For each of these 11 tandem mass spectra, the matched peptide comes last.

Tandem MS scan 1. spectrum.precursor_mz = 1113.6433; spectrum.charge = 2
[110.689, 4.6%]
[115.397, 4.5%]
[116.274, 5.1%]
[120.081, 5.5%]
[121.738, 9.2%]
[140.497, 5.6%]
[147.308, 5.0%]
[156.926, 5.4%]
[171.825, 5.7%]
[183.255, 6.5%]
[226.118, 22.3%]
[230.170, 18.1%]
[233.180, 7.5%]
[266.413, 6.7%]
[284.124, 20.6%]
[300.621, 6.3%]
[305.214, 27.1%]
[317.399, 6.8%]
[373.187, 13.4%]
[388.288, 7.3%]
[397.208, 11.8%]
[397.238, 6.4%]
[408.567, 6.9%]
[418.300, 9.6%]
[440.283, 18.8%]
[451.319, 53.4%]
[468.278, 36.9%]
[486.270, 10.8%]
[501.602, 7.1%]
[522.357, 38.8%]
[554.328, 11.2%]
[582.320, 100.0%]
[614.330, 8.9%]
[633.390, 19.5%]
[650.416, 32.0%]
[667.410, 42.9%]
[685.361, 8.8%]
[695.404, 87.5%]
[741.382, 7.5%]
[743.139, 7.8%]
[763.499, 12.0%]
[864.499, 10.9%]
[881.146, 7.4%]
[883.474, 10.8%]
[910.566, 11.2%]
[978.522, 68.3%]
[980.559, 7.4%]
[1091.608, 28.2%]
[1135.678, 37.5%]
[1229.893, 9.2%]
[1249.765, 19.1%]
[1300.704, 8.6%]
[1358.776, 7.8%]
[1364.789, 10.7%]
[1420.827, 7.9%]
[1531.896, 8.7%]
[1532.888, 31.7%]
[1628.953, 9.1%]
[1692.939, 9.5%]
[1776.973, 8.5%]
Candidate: [TMTpro]-YNLPADLPQFIQAK[TMTpro]
Match confidence: secure, 99%
Modified residues: a TMTpro tag on the N-terminus and a TMTpro tag on K14 | Molecular formula: C92[13C]14H166N20[15N]4O27 | Theoretical neutral mass: 2225.2705 Da | Intensity explained: 69% | Backbone bonds with an ion: 10 of 13
Peak assignments:
mz,ion
120.081,immonium F
226.118,int. PQ
284.124,int. PAD
305.214,whole tag
373.187,int. PQF
397.208,int. LPAD
440.283,a1
451.319,y1
468.278,b1
486.270,int. LPQF
522.357,y2
554.328,a2
582.320,b2
614.330,int. PQFIQ
633.390,y3-NH3
650.416,y3
667.410,a3
695.404,b3
763.499,y4
910.566,y5
978.522,b6
1091.608,b7
1135.678,y7

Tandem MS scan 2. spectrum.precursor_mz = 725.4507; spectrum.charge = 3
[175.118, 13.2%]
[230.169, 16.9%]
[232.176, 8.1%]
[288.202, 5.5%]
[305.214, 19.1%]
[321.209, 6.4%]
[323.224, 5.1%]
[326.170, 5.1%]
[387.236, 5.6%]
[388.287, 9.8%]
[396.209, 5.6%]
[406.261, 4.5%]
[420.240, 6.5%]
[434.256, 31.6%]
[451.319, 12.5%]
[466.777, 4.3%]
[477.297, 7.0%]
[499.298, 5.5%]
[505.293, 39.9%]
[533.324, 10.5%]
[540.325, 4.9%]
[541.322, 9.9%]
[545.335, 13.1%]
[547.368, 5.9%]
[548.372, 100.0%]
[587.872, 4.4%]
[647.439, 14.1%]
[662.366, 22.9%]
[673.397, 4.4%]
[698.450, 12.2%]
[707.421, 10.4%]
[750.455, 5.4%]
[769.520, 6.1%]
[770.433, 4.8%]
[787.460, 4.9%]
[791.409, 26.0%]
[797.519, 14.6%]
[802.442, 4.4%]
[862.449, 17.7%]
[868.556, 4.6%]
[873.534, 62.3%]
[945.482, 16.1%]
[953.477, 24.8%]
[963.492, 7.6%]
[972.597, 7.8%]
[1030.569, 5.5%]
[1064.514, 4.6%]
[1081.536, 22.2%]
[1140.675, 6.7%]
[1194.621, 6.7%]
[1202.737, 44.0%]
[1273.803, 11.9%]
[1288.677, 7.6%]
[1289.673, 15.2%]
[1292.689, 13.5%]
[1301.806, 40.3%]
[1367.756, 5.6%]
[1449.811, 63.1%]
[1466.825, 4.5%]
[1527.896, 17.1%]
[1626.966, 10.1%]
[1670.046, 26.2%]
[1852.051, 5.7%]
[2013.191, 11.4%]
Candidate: [TMTpro]-EAPPAK[TMTpro]VPEVPK[TMTpro]
Match confidence: secure, 99%
Modified residues: a TMTpro tag on the N-terminus, a TMTpro tag on K6 and a TMTpro tag on K12 | Molecular formula: C82[13C]21H171N17[15N]6O26 | Theoretical neutral mass: 2173.3292 Da | Intensity explained: 51% | Backbone bonds with an ion: 8 of 11
Peak assignments:
mz,ion
305.214,whole tag
326.170,int. VPE
406.261,a1
434.256,b1
451.319,y1
477.297,a2
505.293,b2
548.372,y2
647.439,y3
698.450,int. PPAK[TMTpro]
770.433,b5
797.519,int. PPAK[TMTpro]V
873.534,y5
972.597,y6
1202.737,b6
1273.803,a7
1301.806,b7
1527.896,b9
1626.966,b10
1670.046,y10

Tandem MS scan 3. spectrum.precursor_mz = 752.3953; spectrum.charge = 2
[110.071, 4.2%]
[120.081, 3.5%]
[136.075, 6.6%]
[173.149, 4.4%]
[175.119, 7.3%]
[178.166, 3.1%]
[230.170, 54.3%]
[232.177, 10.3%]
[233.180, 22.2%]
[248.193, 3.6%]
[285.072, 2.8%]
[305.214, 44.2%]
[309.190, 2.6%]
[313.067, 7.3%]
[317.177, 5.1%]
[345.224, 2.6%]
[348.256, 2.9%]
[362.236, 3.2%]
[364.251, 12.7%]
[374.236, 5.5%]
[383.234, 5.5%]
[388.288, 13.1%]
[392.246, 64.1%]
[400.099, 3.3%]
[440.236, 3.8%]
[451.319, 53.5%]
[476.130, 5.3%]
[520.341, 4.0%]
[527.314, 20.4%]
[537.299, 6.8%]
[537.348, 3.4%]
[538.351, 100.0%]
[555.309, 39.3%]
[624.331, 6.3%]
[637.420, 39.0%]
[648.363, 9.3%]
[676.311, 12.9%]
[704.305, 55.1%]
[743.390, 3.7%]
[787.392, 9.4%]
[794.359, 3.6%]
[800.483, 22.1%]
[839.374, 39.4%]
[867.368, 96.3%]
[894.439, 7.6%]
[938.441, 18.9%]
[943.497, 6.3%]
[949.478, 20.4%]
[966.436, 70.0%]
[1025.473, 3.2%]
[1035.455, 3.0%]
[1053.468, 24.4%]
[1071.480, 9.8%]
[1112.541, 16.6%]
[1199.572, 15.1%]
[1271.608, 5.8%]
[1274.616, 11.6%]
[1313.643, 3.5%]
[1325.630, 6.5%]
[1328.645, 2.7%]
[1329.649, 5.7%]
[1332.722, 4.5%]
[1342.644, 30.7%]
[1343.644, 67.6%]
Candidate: [+304.2071]-SYC[+45.9877]YVSK[+304.2071]
Match confidence: probable, 90%
Peak assignments:
mz,ion
136.075,immonium Y
285.072,int. YC[+45.9877]-CO
305.214,whole tag
313.067,int. YC[+45.9877]
364.251,a1
392.246,b1
451.319,y1
476.130,int. YC[+45.9877]Y
520.341,y2-H2O
527.314,a2
537.299,b2-H2O
538.351,y2
555.309,b2
637.420,y3
676.311,a3
704.305,b3
743.390,parent-H2O++
800.483,y4
839.374,a4
867.368,b4
938.441,a5
949.478,y5
966.436,b5
1025.473,a6
1035.455,b6-H2O
1053.468,b6
1112.541,y6

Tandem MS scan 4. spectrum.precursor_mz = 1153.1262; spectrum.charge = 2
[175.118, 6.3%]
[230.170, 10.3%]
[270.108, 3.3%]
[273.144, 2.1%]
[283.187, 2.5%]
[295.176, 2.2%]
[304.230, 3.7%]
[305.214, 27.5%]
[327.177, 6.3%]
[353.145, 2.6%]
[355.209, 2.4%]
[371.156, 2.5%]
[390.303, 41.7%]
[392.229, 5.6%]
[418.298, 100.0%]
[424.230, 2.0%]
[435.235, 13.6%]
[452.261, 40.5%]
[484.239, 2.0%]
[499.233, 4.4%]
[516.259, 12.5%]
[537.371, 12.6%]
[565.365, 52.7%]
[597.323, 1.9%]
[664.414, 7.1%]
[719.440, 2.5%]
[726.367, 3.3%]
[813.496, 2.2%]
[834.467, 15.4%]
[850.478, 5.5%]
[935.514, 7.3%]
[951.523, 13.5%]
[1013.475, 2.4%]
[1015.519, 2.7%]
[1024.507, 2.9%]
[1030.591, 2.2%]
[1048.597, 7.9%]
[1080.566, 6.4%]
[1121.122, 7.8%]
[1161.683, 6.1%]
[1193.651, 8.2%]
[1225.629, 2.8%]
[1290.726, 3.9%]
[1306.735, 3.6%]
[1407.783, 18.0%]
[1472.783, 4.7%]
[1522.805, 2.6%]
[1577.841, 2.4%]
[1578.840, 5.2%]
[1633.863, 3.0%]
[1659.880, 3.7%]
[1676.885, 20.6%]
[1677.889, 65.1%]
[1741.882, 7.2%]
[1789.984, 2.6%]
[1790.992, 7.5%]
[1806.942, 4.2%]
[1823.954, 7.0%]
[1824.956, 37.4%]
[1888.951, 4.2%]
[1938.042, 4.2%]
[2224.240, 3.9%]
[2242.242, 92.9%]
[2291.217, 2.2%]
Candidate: [TMTpro]-IFPGDTILETGEVIPPM[Oxidation]R
Match confidence: secure, 99%
Modified residues: a TMTpro tag on the N-terminus and oxidation on M17 | Molecular formula: C98[13C]7H170N22[15N]2O31S | Theoretical neutral mass: 2304.2360 Da | Intensity explained: 60% | Backbone bonds with an ion: 11 of 17
Peak assignments:
mz,ion
175.118,y1
270.108,int. PGD
305.214,whole tag
355.209,y3-CH4SO
371.156,int. PGDT
390.303,a1
418.298,b1
452.261,y4-CH4SO
484.239,int. PGDTI
499.233,y4-NH3
516.259,y4
537.371,a2
565.365,b2
597.323,int. PGDTIL
664.414,y6-CH4SO
719.440,b4
834.467,b5
850.478,y8-CH4SO
935.514,b6
951.523,y9-CH4SO
1015.519,y9
1030.591,b7-H2O
1048.597,b7
1080.566,y10-CH4SO
1121.122,parent-CH4SO++
1161.683,b8
1193.651,y11-CH4SO
1290.726,b9
1306.735,y12-CH4SO
1407.783,y13-CH4SO
1522.805,y14-CH4SO
1577.841,b12
1676.885,y16-CH4SO
1789.984,b14
1823.954,y17-CH4SO

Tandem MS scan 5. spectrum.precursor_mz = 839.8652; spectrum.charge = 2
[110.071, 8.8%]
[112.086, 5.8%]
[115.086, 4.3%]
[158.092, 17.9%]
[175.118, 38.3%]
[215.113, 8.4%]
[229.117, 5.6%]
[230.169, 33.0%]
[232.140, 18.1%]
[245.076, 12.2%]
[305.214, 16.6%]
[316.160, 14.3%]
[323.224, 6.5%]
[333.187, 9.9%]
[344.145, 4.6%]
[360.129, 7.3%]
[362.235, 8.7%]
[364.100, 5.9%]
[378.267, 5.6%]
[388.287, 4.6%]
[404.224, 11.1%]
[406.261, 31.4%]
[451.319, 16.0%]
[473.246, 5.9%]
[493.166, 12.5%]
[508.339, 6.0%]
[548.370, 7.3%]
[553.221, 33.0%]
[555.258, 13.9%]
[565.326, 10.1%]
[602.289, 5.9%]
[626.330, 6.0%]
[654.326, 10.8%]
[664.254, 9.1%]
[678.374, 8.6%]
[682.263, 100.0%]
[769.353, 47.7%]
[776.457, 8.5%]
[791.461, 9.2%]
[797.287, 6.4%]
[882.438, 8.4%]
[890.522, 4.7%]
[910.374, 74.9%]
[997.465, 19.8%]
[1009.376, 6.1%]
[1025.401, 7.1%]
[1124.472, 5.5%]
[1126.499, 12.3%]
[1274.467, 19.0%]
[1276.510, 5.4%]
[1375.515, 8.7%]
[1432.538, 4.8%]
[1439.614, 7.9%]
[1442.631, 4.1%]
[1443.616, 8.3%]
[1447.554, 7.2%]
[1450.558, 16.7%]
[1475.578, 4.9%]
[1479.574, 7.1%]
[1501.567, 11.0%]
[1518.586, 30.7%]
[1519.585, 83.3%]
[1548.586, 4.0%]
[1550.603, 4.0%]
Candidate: [+304.2071]-TC[+45.9877]VDIDEC[+45.9877]ATGR
Match confidence: probable, 90%
Peak assignments:
mz,ion
112.086,immonium R-NH3
158.092,y1-NH3
175.118,y1
215.113,y2-NH3
229.117,int. DI
232.140,y2
245.076,int. DE
305.214,whole tag
316.160,y3-NH3
333.187,y3
344.145,int. DID
364.100,int. C[+45.9877]VD
378.267,a1
404.224,y4
406.261,b1
553.221,y5
555.258,b2
626.330,a3
654.326,b3
664.254,y6-H2O
682.263,y6
769.353,b4
797.287,y7
882.438,b5
910.374,y8
997.465,b6
1025.401,y9
1124.472,y10
1126.499,b7

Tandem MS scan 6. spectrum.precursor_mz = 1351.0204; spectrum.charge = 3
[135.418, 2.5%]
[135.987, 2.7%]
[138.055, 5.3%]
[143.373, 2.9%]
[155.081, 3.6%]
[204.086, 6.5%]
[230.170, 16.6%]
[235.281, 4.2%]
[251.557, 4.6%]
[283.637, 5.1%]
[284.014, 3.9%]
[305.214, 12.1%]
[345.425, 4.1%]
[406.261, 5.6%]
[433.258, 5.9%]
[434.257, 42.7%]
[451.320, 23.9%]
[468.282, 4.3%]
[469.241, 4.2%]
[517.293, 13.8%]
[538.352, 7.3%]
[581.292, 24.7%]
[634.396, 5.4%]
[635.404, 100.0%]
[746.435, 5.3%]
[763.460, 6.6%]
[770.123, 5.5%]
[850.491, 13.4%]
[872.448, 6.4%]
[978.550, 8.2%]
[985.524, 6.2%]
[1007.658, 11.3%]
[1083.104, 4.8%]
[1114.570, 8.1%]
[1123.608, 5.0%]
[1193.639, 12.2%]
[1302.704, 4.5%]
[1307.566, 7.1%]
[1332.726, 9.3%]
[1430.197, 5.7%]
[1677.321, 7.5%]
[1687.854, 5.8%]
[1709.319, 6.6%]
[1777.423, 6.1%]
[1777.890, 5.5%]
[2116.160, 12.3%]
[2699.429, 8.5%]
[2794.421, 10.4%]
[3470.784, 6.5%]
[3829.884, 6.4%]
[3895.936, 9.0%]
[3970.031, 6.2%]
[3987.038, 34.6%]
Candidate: [TMTpro]-EM[Oxidation]PGSNIESSPEVEERPAVLSALDQSQSQPSK[TMTpro]
Match confidence: probable, 90%
Modified residues: a TMTpro tag on the N-terminus, oxidation on M2 and a TMTpro tag on K32 | Molecular formula: C158[13C]14H282N42[15N]4O63S | Theoretical neutral mass: 4050.0349 Da | Intensity explained: 62% | Backbone bonds with an ion: 11 of 31
Peak assignments:
mz,ion
155.081,int. PG
305.214,whole tag
406.261,a1
434.257,b1
451.320,y1
468.282,int. PAVLS
469.241,int. PGSNI
517.293,b2-CH4SO
538.352,y2
581.292,b2
635.404,y3
746.435,y4-NH3
763.460,y4
850.491,y5
872.448,b6-CH4SO
978.550,y6
985.524,b7-CH4SO
1114.570,b8-CH4SO
1193.639,y8
2116.160,y17
2699.429,y22
2794.421,b24-CH4SO
3470.784,y30

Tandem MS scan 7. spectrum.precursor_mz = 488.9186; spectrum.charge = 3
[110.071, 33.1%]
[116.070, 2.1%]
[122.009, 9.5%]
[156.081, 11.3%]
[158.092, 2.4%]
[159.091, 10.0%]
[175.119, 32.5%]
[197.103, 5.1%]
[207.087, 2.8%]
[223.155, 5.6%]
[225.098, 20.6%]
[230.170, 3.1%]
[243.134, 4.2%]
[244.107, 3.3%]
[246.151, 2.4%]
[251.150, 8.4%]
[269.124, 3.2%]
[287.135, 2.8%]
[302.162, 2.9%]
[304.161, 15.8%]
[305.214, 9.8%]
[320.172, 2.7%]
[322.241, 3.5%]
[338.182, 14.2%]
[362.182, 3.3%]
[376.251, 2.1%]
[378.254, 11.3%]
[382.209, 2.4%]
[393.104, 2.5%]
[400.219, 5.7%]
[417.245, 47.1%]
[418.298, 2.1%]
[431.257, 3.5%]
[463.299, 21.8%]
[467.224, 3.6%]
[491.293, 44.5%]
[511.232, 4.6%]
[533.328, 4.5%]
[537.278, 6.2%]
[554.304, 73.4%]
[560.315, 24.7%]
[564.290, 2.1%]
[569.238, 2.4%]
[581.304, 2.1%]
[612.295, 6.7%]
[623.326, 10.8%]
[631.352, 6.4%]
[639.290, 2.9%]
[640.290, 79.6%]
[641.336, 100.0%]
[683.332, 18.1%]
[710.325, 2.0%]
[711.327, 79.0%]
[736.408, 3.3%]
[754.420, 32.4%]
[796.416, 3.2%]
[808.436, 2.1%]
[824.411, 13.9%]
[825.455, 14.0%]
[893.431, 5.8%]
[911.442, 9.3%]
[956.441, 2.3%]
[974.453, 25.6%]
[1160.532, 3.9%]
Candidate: [+304.2071]-WC[+45.9877]ALSHLER
Match confidence: probable, 90%
Peak assignments:
mz,ion
110.071,immonium H
158.092,y1-NH3
159.091,immonium W
175.119,y1
197.103,int. SH-CO
207.087,int. SH-H2O
223.155,int. HL-CO
225.098,int. SH
243.134,int. LE
251.150,int. HL
287.135,y2-NH3
304.161,y2
305.214,whole tag
320.172,int. LSH-H2O
338.182,int. LSH
400.219,y3-NH3
417.245,y3
463.299,a1
467.224,int. SHLE
491.293,b1
537.278,y4-NH3
554.304,y4
612.295,a2
623.326,y5-H2O
640.290,b2
641.336,y5
683.332,a3
711.327,b3
736.408,y6-H2O
754.420,y6
796.416,a4
808.436,y7-NH3
824.411,b4
825.455,y7
893.431,b5-H2O
911.442,b5
956.441,y8-H2O
974.453,y8

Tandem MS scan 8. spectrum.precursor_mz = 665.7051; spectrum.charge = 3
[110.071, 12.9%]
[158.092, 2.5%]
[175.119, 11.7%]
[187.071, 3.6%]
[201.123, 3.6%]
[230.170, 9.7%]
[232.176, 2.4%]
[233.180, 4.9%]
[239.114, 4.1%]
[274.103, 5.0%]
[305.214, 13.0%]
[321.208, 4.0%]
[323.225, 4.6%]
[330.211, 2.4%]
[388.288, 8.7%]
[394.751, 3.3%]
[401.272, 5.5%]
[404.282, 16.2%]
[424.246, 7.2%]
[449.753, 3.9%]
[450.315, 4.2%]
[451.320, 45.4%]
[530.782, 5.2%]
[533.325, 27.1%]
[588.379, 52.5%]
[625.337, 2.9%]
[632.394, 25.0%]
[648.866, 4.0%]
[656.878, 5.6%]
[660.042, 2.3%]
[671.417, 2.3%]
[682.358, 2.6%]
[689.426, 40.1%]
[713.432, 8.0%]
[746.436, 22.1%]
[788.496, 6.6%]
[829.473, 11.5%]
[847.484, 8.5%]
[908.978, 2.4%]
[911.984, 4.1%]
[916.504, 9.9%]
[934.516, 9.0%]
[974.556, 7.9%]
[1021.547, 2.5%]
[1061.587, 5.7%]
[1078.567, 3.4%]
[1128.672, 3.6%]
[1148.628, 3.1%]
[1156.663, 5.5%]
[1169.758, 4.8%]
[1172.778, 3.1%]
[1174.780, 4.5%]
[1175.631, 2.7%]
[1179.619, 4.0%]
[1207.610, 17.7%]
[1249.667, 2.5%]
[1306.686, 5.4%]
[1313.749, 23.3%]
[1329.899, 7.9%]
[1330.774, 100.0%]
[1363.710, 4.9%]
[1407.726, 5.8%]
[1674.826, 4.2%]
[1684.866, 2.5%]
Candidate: [TMTpro]-VEVNTSSGEVTHK[TMTpro]
Match confidence: secure, 99%
Modified residues: a TMTpro tag on the N-terminus and a TMTpro tag on K13 | Molecular formula: C73[13C]14H145N19[15N]4O29 | Theoretical neutral mass: 1994.0930 Da | Intensity explained: 60% | Backbone bonds with an ion: 12 of 12
Peak assignments:
mz,ion
110.071,immonium H
187.071,int. GE
201.123,int. VT
239.114,int. TH
274.103,int. SGE
305.214,whole tag
394.751,y4++
404.282,b1
451.320,y1
533.325,b2
588.379,y2
625.337,y9++
632.394,b3
671.417,y3-H2O
682.358,y10++
689.426,y3
746.436,b4
788.496,y4
829.473,b5-H2O
847.484,b5
916.504,b6-H2O
934.516,b6
974.556,y6
1021.547,b7
1061.587,y7
1078.567,b8
1148.628,y8
1179.619,a9
1207.610,b9
1249.667,y9
1306.686,b10
1363.710,y10
1407.726,b11

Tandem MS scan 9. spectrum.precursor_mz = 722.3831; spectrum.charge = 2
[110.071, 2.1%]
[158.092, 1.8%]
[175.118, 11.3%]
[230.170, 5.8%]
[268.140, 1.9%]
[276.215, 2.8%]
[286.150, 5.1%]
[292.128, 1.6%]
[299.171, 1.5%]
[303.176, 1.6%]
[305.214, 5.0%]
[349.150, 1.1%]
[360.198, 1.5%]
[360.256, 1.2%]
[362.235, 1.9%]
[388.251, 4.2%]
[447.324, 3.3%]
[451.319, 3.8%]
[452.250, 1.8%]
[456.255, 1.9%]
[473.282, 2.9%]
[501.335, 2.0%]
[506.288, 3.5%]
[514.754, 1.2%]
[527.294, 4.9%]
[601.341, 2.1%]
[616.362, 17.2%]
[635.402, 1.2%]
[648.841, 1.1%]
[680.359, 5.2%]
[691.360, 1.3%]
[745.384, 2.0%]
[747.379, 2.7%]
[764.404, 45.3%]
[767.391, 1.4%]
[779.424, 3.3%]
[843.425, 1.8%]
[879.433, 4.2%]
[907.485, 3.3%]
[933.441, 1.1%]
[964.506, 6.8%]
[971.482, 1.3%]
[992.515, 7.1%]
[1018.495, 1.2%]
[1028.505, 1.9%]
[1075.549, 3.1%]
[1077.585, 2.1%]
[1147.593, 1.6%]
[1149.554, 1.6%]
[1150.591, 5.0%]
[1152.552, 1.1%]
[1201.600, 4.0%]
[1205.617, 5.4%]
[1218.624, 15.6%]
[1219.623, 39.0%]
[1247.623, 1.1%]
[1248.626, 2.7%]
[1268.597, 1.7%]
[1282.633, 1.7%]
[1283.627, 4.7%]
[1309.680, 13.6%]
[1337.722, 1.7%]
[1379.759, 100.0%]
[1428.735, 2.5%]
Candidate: [TMTpro]-M[Oxidation]LDYQGLQR
Match confidence: secure, 99%
Modified residues: a TMTpro tag on the N-terminus and oxidation on M1 | Molecular formula: C56[13C]7H103N15[15N]2O19S | Theoretical neutral mass: 1442.7512 Da | Intensity explained: 35% | Backbone bonds with an ion: 8 of 8
Peak assignments:
mz,ion
158.092,y1-NH3
175.118,y1
286.150,y2-NH3
299.171,int. QGL
303.176,y2
305.214,whole tag
349.150,int. YQG
452.250,b1
456.255,y4-NH3
473.282,y4
501.335,b2-CH4SO
601.341,y5
616.362,b3-CH4SO
680.359,b3
747.379,y6-NH3
764.404,y6
779.424,b4-CH4SO
843.425,b4
879.433,y7
907.485,b5-CH4SO
964.506,b6-CH4SO
971.482,b5
992.515,y8
1028.505,b6
1077.585,b7-CH4SO

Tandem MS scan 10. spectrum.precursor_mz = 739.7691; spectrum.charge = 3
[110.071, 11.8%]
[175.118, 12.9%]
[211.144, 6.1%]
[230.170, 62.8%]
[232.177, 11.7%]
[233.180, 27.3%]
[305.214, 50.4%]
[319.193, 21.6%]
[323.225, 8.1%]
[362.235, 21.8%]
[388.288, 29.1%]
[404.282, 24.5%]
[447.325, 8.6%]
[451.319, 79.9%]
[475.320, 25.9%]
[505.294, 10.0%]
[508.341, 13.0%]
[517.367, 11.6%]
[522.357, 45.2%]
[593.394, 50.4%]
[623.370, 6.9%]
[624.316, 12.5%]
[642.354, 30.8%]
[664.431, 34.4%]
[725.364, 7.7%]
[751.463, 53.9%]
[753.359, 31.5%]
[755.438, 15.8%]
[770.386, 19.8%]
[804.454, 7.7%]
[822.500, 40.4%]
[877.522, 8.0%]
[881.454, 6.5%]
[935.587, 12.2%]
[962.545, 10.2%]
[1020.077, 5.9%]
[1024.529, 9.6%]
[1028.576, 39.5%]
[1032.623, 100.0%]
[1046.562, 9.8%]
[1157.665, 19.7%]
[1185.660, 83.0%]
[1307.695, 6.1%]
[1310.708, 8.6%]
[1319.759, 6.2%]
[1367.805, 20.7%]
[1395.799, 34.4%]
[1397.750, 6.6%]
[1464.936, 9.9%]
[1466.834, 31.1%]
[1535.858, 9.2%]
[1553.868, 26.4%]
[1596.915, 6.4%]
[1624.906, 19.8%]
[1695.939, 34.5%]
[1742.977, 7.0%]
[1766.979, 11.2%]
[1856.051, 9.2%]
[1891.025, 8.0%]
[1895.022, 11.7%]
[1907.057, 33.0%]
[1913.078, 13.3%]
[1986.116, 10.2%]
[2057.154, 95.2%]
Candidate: [+304.2071]-GLC[+45.9877]EK[+304.2071]PLASAAAK[+304.2071]
Match confidence: probable, 90%
Peak assignments:
mz,ion
211.144,int. PL
305.214,whole tag
362.235,b1
447.325,a2
451.319,y1
475.320,b2
522.357,y2
593.394,y3
624.316,b3
664.431,y4
725.364,a4
751.463,y5
753.359,b4
822.500,y6
935.587,y7
1157.665,a5
1185.660,b5
1367.805,a7
1395.799,b7
1464.936,y9
1466.834,b8
1535.858,b9-H2O
1553.868,b9
1596.915,a10
1624.906,b10
1695.939,b11
1742.977,y11
1766.979,b12
1856.051,y12

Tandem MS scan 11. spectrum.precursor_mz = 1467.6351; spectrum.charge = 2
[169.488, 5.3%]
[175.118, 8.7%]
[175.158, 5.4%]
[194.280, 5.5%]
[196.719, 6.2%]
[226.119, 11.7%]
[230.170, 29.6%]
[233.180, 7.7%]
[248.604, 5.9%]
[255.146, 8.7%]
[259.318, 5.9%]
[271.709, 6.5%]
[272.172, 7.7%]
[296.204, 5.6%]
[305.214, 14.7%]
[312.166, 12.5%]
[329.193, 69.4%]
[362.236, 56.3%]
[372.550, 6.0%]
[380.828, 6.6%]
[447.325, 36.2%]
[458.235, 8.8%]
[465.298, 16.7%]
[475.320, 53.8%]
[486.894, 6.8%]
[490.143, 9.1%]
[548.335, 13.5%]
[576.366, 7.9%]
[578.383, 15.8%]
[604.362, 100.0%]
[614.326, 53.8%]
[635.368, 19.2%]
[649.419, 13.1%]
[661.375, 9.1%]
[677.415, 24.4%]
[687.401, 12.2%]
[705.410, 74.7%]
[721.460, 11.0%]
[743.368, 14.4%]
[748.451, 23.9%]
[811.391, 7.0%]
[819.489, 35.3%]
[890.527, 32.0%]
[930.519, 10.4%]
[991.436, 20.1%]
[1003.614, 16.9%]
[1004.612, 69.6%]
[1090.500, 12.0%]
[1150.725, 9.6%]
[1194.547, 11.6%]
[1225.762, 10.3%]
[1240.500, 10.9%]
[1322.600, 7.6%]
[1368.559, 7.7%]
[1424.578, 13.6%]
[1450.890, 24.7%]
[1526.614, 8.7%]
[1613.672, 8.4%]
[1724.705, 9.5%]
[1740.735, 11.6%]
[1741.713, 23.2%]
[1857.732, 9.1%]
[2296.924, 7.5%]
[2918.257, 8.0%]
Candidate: [+304.2071]-GIETPQC[+45.9877]DQSTGQC[+45.9877]VC[+45.9877]VEGVEGPR
Match confidence: probable, 90%
Peak assignments:
mz,ion
175.118,y1
226.119,int. PQ
255.146,y2-NH3
272.172,y2
305.214,whole tag
312.166,y3-NH3
329.193,y3
362.236,b1
447.325,a2
458.235,y4
475.320,b2
490.143,int. PQC[+45.9877]D
576.366,a3
604.362,b3
614.326,y6
677.415,a4
687.401,b4-H2O
705.410,b4
743.368,y7
930.519,b6
991.436,y9
1090.500,y10
1194.547,b8
1322.600,b9
1424.578,y13

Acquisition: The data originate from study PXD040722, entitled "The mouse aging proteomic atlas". Species: Mus musculus. Peptides were generated by digestion with trypsin. These spectra were measured on Orbitrap Fusion Lumos.